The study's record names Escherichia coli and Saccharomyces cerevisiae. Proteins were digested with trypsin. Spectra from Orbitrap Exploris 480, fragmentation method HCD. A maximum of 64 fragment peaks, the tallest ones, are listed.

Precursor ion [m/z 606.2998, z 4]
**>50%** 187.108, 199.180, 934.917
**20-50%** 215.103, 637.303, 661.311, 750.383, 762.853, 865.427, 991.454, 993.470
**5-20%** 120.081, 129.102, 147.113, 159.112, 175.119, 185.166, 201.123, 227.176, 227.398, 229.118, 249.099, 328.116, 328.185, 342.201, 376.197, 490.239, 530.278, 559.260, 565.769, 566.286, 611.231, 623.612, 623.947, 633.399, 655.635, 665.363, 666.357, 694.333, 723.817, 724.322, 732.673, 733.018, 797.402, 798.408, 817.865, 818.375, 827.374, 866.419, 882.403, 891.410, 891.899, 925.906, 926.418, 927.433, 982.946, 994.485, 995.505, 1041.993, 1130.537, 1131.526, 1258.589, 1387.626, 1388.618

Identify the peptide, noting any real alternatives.
LLDVLSEQHEQHQDLFNSNR (prob. 99%)

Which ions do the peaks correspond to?
Imm-F (120.08); y1 (175.12); DV-CO internal (187.11); a2 (199.18); LS internal (201.12); DV internal (215.10); b2 (227.18); LD internal (229.12); LDV internal (328.19); b3 (342.20); y3 (376.20); y4 (490.24); y9++ (565.77); y15+++ (623.61); y15+++ 13C (623.95); y5 (637.30); y16+++ (661.31); y11++ (694.33); y18+++ (732.67); y6 (750.38); y12++ (762.85); y13-H2O++ (817.87); y13-NH3++ (818.38); y7 (865.43); y14-H2O++ (882.40); y14++ (891.41); y15-H2O++ (925.91); y15-NH3++ (926.42); y15++ (934.92); y16-NH3++ (982.95); y16++ (991.45); y8 (993.47); y9 (1130.54); y10 (1258.59); y11 (1387.63)

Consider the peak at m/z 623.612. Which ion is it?
The signal at m/z 623.612 corresponds to y15+++, namely the last 15 residues (SEQHEQHQDLFNSNR), charge 3+.

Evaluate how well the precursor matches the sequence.
From the calculated m/z, 606.2991, an error of +1.2 ppm follows.

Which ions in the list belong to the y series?
y1, y3, y4, y5, y6, y7, y8, y9, y10, y11, y12, y14, y15, y16 and y18.

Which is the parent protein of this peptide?
Chromosome partition protein MukB (mukB, Q8XDG0, Escherichia coli), residues 1286 to 1305.